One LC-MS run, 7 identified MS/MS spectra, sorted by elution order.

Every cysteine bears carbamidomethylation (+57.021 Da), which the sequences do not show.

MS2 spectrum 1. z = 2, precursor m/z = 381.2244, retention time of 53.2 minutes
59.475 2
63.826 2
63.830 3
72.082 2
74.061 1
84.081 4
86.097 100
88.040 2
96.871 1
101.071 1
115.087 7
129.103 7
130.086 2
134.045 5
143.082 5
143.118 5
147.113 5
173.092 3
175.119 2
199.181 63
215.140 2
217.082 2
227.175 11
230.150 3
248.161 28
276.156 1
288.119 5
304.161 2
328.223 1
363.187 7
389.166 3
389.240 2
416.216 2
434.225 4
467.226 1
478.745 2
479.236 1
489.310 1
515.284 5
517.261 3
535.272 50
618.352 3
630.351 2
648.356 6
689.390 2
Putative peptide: LITADTK (confidence 0.99)
Molecular formula: C33H60N8O12
Error: +1.5 ppm
Annotated peaks: 86.097: Imm-L/I; 199.181: a2; 535.272: y5; 248.161: y2; 227.175: b2; 129.103: y1-H2O; 363.187: y3; 648.356: y6; 147.113: y1; 288.119: int(TAD); 434.225: y4; 84.081: Imm-K-NH3; 389.166: int(TADT); 230.150: y2-H2O; 173.092: int(TA); 517.261: y5-H2O; 630.351: y6-H2O; 130.086: y1-NH3; 215.140: int(IT); 88.040: Imm-D; 217.082: int(DT); 416.216: y4-H2O; 74.061: Imm-T; 328.223: b3

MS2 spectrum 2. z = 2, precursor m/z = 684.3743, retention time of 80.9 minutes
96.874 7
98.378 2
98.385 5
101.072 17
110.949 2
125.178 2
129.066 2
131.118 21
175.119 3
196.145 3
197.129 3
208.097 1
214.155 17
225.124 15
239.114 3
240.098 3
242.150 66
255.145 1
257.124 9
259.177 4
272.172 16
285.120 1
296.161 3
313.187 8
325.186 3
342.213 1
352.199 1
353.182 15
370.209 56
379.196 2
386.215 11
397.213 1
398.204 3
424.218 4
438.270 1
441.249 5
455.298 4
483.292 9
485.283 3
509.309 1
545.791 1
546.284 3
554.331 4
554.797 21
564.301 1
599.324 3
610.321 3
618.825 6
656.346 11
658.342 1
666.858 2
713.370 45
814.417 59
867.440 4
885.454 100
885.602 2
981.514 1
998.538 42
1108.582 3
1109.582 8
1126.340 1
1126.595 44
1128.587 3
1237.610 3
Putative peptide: LQQIATGGNVNPR (confidence 0.99)
Molecular formula: C57H98N20O19
Error: +1.7 ppm
Annotated peaks: 885.454: y9; 242.150: b2; 814.417: y8; 370.209: b3; 713.370: y7; 1126.595: y11; 998.538: y10; 554.797: y11-H2O²⁺; 214.155: a2; 101.072: Imm-Q; 272.172: y2; 225.124: b2-NH3; 353.182: b3-NH3; 656.346: y6; 386.215: y3; 257.124: int(QQ); 483.292: b4; 313.187: int(QIA); 618.825: y12-H2O²⁺; 441.249: int(QQIA); 455.298: a4; 867.440: y9-H2O; 554.331: b5; 485.283: y4; 599.324: y5; 175.119: y1; 1108.582: y11-H2O; 255.145: y2-NH3; 352.199: b3-H2O; 342.213: a3; 981.514: y10-NH3

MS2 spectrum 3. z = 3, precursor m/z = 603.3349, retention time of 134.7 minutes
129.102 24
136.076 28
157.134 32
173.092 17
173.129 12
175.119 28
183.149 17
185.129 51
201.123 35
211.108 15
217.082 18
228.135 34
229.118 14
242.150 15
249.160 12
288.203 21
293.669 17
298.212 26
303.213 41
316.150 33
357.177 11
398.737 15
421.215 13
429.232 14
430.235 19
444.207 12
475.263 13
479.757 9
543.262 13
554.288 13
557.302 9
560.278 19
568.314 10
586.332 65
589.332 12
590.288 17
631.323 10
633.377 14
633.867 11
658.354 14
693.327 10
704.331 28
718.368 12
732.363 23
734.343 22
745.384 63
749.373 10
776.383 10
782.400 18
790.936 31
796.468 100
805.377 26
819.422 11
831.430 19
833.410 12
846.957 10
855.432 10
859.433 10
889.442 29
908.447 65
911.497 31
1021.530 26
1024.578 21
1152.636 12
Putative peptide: VQSEVIQIDPLPADKR (confidence 0.99)
Molecular formula: C79H134N22O26
Error: -0.6 ppm
Annotated peaks: 796.468: y7; 586.332: y5; 303.213: y2; 228.135: b2; 316.150: int(SEV); 911.497: y8; 790.936: y14²⁺; 175.119: y1; 1024.578: y9; 293.669: y5²⁺; 398.737: y7²⁺; 211.108: b2-NH3; 429.232: int(SEVI); 444.207: b4; 1152.636: y10; 357.177: int(QID); 568.314: y5-H2O

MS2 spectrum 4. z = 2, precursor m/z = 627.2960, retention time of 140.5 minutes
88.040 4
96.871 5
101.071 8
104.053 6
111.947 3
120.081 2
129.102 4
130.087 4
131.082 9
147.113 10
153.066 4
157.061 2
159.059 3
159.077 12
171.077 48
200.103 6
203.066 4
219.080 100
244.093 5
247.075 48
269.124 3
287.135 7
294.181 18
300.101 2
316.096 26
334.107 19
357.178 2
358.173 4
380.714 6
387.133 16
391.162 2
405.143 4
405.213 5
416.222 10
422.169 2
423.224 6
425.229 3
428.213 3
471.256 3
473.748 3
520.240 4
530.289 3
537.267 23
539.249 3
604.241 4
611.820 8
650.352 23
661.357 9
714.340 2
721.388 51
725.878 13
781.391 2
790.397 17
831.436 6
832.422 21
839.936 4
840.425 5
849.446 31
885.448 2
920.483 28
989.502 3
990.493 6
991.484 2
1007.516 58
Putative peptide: DMSAQALNEFK (confidence 0.99)
Molecular formula: C53H84N14O19S
Error: +1.3 ppm
Annotated peaks: 219.080: a2; 1007.516: y9; 721.388: y6; 247.075: b2; 849.446: y7; 920.483: y8; 316.096: b3-H2O; 537.267: y4; 650.352: y5; 832.422: y7-NH3; 334.107: b3; 294.181: y2; 387.133: b4-H2O; 159.077: int(SA); 147.113: y1; 416.222: y7-H2O²⁺; 131.082: int(SA-CO); 101.071: Imm-Q; 287.135: int(SAQ); 831.436: y7-H2O; 990.493: y9-NH3; 104.053: Imm-M; 423.224: y3; 200.103: int(AQ); 405.213: y3-H2O; 244.093: int(NE); 129.102: y1-H2O; 358.173: int(SAQA); 130.087: y1-NH3; 88.040: a1; 405.143: b4; 520.240: y4-NH3; 604.241: b6; 425.229: y7²⁺; 989.502: y9-H2O; 428.213: int(ALNE); 269.124: int(SAQ-H2O); 357.178: int(LNE); 391.162: int(NEF); 120.081: Imm-F

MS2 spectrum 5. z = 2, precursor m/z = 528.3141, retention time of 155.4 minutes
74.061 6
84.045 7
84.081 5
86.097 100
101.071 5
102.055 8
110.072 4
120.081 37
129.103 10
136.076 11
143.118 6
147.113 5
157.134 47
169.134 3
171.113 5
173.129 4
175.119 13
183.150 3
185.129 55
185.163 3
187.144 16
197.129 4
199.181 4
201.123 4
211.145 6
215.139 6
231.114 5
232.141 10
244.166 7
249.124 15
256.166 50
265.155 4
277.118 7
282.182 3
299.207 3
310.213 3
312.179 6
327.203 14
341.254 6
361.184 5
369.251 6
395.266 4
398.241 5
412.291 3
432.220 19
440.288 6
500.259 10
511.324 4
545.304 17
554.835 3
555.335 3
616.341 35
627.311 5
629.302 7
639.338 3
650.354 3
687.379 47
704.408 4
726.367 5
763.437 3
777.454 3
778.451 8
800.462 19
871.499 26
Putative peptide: ALALAALAEGR (confidence 0.99)
Molecular formula: C46H82N14O14
Error: +0.1 ppm
Annotated peaks: 86.097: Imm-L/I; 185.129: b2; 256.166: b3; 157.134: a2; 687.379: y7; 616.341: y6; 871.499: y9; 800.462: y8; 432.220: y4; 545.304: y5; 327.203: int(ALAA); 175.119: y1; 232.141: y2; 102.055: Imm-E; 84.045: Imm-E-H2O; 369.251: b4; 341.254: a4; 440.288: b5; 361.184: y3; 511.324: b6; 412.291: a5

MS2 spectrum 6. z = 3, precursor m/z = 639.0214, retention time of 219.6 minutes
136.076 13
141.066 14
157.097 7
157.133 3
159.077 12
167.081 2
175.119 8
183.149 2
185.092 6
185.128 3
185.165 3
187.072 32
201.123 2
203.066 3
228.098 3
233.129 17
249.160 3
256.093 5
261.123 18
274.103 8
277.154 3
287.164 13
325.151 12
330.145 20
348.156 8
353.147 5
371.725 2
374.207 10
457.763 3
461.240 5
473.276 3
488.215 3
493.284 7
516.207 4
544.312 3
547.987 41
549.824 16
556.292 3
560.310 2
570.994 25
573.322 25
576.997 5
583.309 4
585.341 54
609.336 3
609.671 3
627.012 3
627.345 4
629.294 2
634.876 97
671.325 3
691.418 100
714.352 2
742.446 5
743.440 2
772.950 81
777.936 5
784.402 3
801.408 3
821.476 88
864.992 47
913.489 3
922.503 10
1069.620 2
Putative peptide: ADSPYLVALALIDQGGRR (confidence 0.99)
Molecular formula: C84H139N25O26
Error: +5.2 ppm
Annotated peaks: 691.418: y13²⁺; 634.876: y12²⁺; 821.476: y15²⁺; 772.950: y14²⁺; 585.341: y11²⁺; 864.992: y16²⁺; 547.987: y15³⁺; 187.072: b2; 573.322: y5; 330.145: int(SPY-H2O); 261.123: int(PY); 233.129: int(PY-CO); 549.824: y10²⁺; 136.076: Imm-Y; 287.164: y5²⁺; 159.077: a2; 922.503: y17²⁺; 374.207: int(PYL); 175.119: y1; 348.156: int(SPY); 274.103: b3; 493.284: y9²⁺; 157.097: int(SP-CO); 185.092: int(SP); 353.147: b4-H2O; 576.997: y16³⁺; 461.240: int(SPYL); 256.093: b3-H2O; 516.207: b5-H2O; 556.292: y5-NH3; 157.133: int(AL-CO); 185.128: int(AL); 473.276: int(PYLV); 784.402: y7-NH3; 203.066: int(DS); 277.154: int(YL); 249.160: int(YL-CO); 544.312: int(PYLVA); 671.325: y6-NH3; 457.763: y8²⁺; 629.294: b6-H2O; 167.081: int(SP-H2O)

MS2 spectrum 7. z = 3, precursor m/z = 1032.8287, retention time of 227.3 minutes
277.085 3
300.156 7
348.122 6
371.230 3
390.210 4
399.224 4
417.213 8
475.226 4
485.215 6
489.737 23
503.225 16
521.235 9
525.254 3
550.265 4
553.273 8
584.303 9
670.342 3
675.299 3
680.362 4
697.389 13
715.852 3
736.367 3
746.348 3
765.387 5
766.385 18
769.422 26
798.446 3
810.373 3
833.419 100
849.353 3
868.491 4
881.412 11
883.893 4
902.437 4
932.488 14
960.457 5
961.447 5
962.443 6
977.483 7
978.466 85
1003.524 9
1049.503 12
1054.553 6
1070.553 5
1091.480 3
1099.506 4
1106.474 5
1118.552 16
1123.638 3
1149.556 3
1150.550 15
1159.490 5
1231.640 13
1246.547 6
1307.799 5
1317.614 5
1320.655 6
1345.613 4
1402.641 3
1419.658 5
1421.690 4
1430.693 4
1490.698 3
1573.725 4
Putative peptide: GTSFGAPCALENTLAEM(+15.99)VIDAVPSVEM(+15.99)VR (confidence 0.90)
Molecular formula: C131H214N34O46S3
Error: +0.9 ppm
Annotated peaks: 833.419: y7; 769.422: y7-CH4SO; 1118.552: y10; 503.225: b6-H2O; 932.488: y8; 1231.640: y11; 521.235: b6; 1003.524: y9; 417.213: y7²⁺; 300.156: int(IDA); 962.443: b10; 348.122: int(AEM(+15.99)); 1054.553: y10-CH4SO; 1419.658: b14; 868.491: y8-CH4SO; 399.224: int(VIDA); 475.226: int(M(+15.99)VID); 550.265: y4; 736.367: y6; 1490.698: b15; 1091.480: b11; 849.353: b9; 1402.641: b14-NH3

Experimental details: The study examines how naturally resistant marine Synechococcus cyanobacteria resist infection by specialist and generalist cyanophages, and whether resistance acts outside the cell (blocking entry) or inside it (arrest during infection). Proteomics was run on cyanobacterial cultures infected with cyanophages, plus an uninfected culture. Experimental condition: organism: Synechococcus; treatment: cyanophage infection. Proteins were cut into peptides with trypsin. The spectra come from Q Exactive, and fragmentation was by HCD.